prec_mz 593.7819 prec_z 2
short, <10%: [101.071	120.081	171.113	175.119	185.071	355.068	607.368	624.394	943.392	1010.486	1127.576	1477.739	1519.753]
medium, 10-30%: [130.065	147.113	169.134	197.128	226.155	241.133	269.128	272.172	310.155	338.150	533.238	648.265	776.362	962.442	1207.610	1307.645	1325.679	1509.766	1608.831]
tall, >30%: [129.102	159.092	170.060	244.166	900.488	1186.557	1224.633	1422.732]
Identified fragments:
| m/z | ion |
|---|---|
| 147.11 | y1 +K |
| 244.17 | y2 +P |
| 533.24 | y4 +C[Carbamidomethyl]E |
| 648.27 | y5 +D |
| 776.36 | y6 +K |
| 962.44 | y7 +W |
| 943.39 | b7 |
| 129.10 | y1-H2O |
| 226.16 | y2-H2O |
| 197.13 | a2 |
| 1186.56 | prec |
| 101.07 | imm. Q |
| 159.09 | imm. W |
Peptide: [Gln->pyro-Glu]-QLWKDC[Carbamidomethyl]EPK
Posterior probability: 99%
Molecular formula: C53H79N13O16S
Monoisotopic mass: 1185.5488 Da
Precursor mass error: +0.3 ppm
Protein's organism: Xenopus laevis
Residues the ladder does not order: Q1-L2, C6-E7

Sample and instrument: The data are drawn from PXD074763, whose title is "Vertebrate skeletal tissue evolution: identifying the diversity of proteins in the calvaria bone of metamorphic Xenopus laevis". Species sampled: Xenopus laevis. Sample details: material: calvaria bone (frontoparietal); time: stage NF60 (metamorphic tadpole). Proteins were cut into peptides with trypsin. Acquisition instrument: Q Exactive HF-X. Processing: isotope clusters collapsed and converted to charge 1; other peaks left as measured.